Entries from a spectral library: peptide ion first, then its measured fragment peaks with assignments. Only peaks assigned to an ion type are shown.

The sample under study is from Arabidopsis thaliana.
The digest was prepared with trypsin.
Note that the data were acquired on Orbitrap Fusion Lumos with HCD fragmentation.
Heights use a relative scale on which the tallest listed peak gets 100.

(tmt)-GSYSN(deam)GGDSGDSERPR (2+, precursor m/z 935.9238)
175.119: I = 10 y1;
230.170: I = 24 cleaved tag;
255.145: I = 9 y2-NH3;
259.196: I = 5 a1;
272.172: I = 30 y2;
287.192: I = 11 b1;
346.230: I = 7 a2;
373.183: I = 5 int. SER;
374.224: I = 14 b2;
428.273: I = 13 y3;
452.218: I = 9 y8^2+;
509.292: I = 14 a3;
537.288: I = 17 b3;
566.752: I = 8 y11^2+;
596.325: I = 7 a4;
624.320: I = 13 b4;
626.337: I = 5 y5-H2O;
627.321: I = 17 y5-NH3;
644.349: I = 38 y5;
739.347: I = 100 b5;
800.339: I = 7 b14^2+;
848.868: I = 14 b15^2+;
885.415: I = 12 y8-H2O;
886.405: I = 19 y8-NH3;
903.427: I = 22 y8;
926.916: I = 34 prec-H2O^2+;
927.412: I = 66 prec-NH3^2+;
968.417: I = 48 b8;
1112.470: I = 5 b10;
1114.489: I = 10 y11-H2O;
1115.475: I = 21 y11-NH3;
1132.499: I = 24 y11;
1209.485: I = 5 b11-H2O;
1227.496: I = 37 b11;
1443.577: I = 6 b13
P(correct): 99%

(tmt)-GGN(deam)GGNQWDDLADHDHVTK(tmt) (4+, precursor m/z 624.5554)
110.071: I = 15 Imm-H;
159.092: I = 64 Imm-W;
172.072: I = 11 int. GN;
230.170: I = 23 cleaved tag;
253.094: I = 11 int. DH;
344.215: I = 9 b2;
357.230: I = 8 y4^2+;
376.277: I = 33 y1;
414.743: I = 6 y5^2+;
459.241: I = 48 b3;
474.268: I = 8 y6-H2O^2+;
477.325: I = 78 y2;
483.273: I = 39 y6^2+;
488.268: I = 6 a4;
516.263: I = 50 b4;
540.786: I = 18 y7^2+;
555.273: I = 11 b5-H2O;
567.301: I = 8 y8-H2O^2+;
573.284: I = 54 b5;
576.306: I = 38 y8^2+;
576.393: I = 39 y3;
632.847: I = 38 y9^2+;
659.333: I = 7 a6;
687.328: I = 48 b6;
690.362: I = 42 y10^2+;
713.453: I = 41 y4;
738.870: I = 17 y11-H2O^2+;
747.875: I = 100 y11^2+;
787.393: I = 15 a7;
798.358: I = 9 b7-NH3;
815.387: I = 63 b7;
828.480: I = 20 y5;
840.915: I = 39 y12^2+;
896.429: I = 7 y13-NH3^2+;
965.536: I = 7 y6
P(correct): 98%

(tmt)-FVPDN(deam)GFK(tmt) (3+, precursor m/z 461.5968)
120.081: I = 45 Imm-F;
185.092: I = 3 int. PD-CO;
213.087: I = 9 int. PD;
230.171: I = 27 cleaved tag;
262.176: I = 6 y2^2+;
328.115: I = 8 int. PDN(deam);
349.244: I = 10 a1;
359.250: I = 2 y1-NH3;
376.277: I = 100 y1;
377.239: I = 52 b1;
448.313: I = 18 a2;
476.308: I = 87 b2;
523.345: I = 29 y2;
580.367: I = 26 y3;
688.387: I = 22 b4;
695.394: I = 12 y4;
785.404: I = 3 b5-H2O;
792.409: I = 3 y5-H2O;
803.415: I = 3 b5;
810.419: I = 8 y5;
832.440: I = 2 a6;
842.425: I = 3 b6-H2O;
860.435: I = 7 b6
P(correct): 99%

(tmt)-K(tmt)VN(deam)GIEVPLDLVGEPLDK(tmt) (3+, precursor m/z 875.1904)
183.149: I = 10 int. PL-CO;
211.144: I = 7 int. PL;
229.119: I = 3 int. EV;
230.170: I = 19 cleaved tag;
294.218: I = 3 b1^2+;
326.171: I = 34 int. EVP;
343.753: I = 3 b2^2+;
351.224: I = 11 y4^2+;
376.276: I = 48 y1;
401.266: I = 88 b3^2+;
429.777: I = 6 b4^2+;
439.256: I = 12 int. IEVP;
486.319: I = 8 b5^2+;
491.303: I = 21 y2;
538.324: I = 3 int. PLDLV;
541.834: I = 3 b6-H2O^2+;
550.840: I = 82 b6^2+;
586.377: I = 18 y3-H2O;
587.429: I = 11 b1;
591.370: I = 4 b7-H2O^2+;
600.375: I = 74 b7^2+;
604.387: I = 10 y3;
648.901: I = 11 b8^2+;
686.497: I = 9 b2;
701.440: I = 97 y4;
705.441: I = 6 b9^2+;
753.949: I = 3 b10-H2O^2+;
762.455: I = 11 y12^2+;
762.957: I = 100 b10^2+;
801.525: I = 30 b3;
812.474: I = 4 y5-H2O;
819.498: I = 17 b11^2+;
830.483: I = 10 y5;
858.546: I = 4 b4;
869.032: I = 3 b12^2+;
887.505: I = 64 y6;
943.638: I = 3 a5;
971.629: I = 4 b5;
986.572: I = 21 y7;
1072.677: I = 6 a6;
1099.661: I = 11 y8;
1100.671: I = 36 b6;
1171.746: I = 9 a7;
1199.740: I = 35 b7;
1214.683: I = 10 y9;
1424.821: I = 11 y11;
1524.895: I = 5 b10
P(correct): 99%

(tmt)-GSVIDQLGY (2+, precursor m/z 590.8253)
136.076: I = 19 Imm-Y;
171.113: I = 3 int. LG;
182.082: I = 23 y1;
229.119: I = 12 int. ID;
230.171: I = 17 cleaved tag;
239.103: I = 21 y2;
244.093: I = 18 int. DQ;
352.187: I = 2 y3;
357.178: I = 3 int. IDQ;
374.225: I = 8 b2;
445.299: I = 10 a3;
455.282: I = 3 b3-H2O;
473.293: I = 76 b3;
558.383: I = 6 a4;
586.378: I = 66 b4;
701.405: I = 84 b5;
811.453: I = 4 b6-H2O;
829.463: I = 100 b6;
942.547: I = 6 b7;
999.570: I = 5 b8
P(correct): 99%